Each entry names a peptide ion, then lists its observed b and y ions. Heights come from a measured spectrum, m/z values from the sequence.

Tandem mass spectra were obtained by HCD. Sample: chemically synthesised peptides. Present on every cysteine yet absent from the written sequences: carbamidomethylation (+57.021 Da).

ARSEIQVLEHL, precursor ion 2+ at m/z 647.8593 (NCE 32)
132.102  70 <y1>
269.161  440 <y2>
343.185  50 <b6^2>
392.719  90 <b7^2>
398.203  100 <y3>
444.220  50 <b4>
449.261  40 <b8^2>
511.287  70 <y4>
557.304  40 <b5>
582.312  350 <b10^2>
610.356  30 <y5>
685.363  180 <b6>
784.431  250 <b7>
897.515  280 <b8>
1026.558  999 <b9>
1067.573  30 <y9>

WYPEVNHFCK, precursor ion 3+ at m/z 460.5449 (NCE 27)
147.113  40 <y1>
296.139  20 <y4^2>
307.143  70 <y2>
350.150  50 <b2>
402.695  20 <y6^2>
454.212  60 <y3>
467.216  40 <y7^2>
515.742  999 <y8^2>
591.271  40 <y4>
597.274  120 <y9^2>
705.314  50 <y5>
804.382  80 <y6>
933.425  50 <y7>

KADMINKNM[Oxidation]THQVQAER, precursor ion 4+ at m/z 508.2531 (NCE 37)
175.119  755 <y1>
200.139  200 <b2>
304.162  178 <y2>
315.166  333 <b3>
375.199  800 <y3>
434.225  355 <y7^2>
446.207  444 <b4>
484.749  133 <y8^2>
503.257  999 <y4>
558.267  311 <y9^2>
559.291  555 <b5>
602.326  843 <y5>
615.288  444 <y10^2>
730.384  955 <y6>
867.443  444 <y7>
968.491  244 <y8>

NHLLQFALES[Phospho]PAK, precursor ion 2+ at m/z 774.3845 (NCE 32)
147.113  150 <y1>
218.150  20 <y2>
252.109  999 <b2>
315.203  190 <y3>
365.193  599 <b3>
478.277  180 <b4>
482.201  70 <y4>
606.336  90 <b5>
611.244  30 <y5>
724.328  50 <y6>
753.404  60 <b6>
795.365  70 <y7>
824.441  90 <b7>
937.525  80 <b8>
942.433  150 <y8>
1066.568  30 <b9>
1070.492  40 <y9>
1183.576  240 <y10>
1296.660  160 <y11>

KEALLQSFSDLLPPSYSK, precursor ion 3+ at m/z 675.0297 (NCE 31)
147.113  70 <y1>
234.145  10 <y2>
329.182  10 <b3>
339.676  210 <y6^2>
342.208  10 <b6^2>
442.266  50 <b4>
484.240  10 <y4>
555.350  80 <b5>
560.288  70 <b10^2>
581.293  130 <y5>
678.346  999 <y6>
683.409  70 <b6>
770.441  40 <b7>
791.430  130 <y7>
904.514  30 <y8>
917.509  20 <b8>
1004.541  10 <b9>
1106.573  30 <y10>
1119.568  190 <b10>
1232.652  120 <b11>
1345.736  30 <b12>